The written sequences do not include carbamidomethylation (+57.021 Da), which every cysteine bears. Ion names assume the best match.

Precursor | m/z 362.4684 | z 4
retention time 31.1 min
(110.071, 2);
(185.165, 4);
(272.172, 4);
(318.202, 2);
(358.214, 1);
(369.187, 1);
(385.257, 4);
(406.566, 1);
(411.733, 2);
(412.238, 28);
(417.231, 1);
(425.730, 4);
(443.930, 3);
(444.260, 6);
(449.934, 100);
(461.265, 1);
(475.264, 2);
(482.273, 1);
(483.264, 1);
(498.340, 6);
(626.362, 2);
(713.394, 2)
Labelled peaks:
- y2, 272.17
- y3, 385.26
- y4, 498.34
- y5++, 318.20
- y8++, 483.26
- y10+++, 412.24
- y11+++, 449.93
- b8++, 475.26
- y7-H2O++, 417.23
- a2, 185.17
- precursor-NH3++++, 358.21
- imm. H, 110.07
Possible peptides:
  VIRLNESHLLPR (0.99)
Chemical formula: C64H111N21O17 | Precursor error: -1.5 ppm | Matched intensity: 87% | Neutral mass: 1445.844 Da | Order not fixed by the main ion series: R3-L4, N5-S7, P11-R12

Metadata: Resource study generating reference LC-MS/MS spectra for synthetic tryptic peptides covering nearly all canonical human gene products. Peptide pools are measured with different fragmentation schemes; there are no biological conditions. Recorded for this sample: run type: standard. Spectra were acquired by HCD fragmentation. No biological sample was used; the peptides were synthesised.